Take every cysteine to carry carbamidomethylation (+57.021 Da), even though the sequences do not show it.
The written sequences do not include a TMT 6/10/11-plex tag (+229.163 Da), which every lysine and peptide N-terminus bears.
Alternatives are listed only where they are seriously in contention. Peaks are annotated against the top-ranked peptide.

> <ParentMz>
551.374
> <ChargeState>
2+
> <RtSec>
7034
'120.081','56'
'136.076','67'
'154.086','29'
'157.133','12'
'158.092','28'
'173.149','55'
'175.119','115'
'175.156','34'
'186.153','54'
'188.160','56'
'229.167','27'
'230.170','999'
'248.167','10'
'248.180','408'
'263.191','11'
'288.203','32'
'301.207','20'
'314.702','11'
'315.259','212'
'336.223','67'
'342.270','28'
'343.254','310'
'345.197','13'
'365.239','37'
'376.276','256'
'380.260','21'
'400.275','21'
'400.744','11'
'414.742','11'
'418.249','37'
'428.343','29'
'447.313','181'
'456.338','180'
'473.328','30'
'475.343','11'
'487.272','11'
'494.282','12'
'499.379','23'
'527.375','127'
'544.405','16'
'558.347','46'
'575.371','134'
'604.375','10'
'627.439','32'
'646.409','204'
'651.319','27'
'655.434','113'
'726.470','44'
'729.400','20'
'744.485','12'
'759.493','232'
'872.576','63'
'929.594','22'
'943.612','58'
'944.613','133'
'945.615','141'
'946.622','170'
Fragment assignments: 376.276 = y1, 447.313 = y2, 575.371 = y4, 646.409 = y5, 759.493 = y6, 343.254 = b1, 456.338 = b2, 527.375 = b3, 655.434 = b5, 726.470 = b6, 558.347 = y4-NH3, 315.259 = a1, 428.343 = a2, 499.379 = a3, 627.439 = a5, 230.170 = intact tag
Call: LLAAGAK (confidence 40%); LLAAAGK (confidence 35%)

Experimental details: Species: Homo sapiens. The protein sample was treated with trypsin for digestion. Note that the data were acquired on Q Exactive with HCD fragmentation.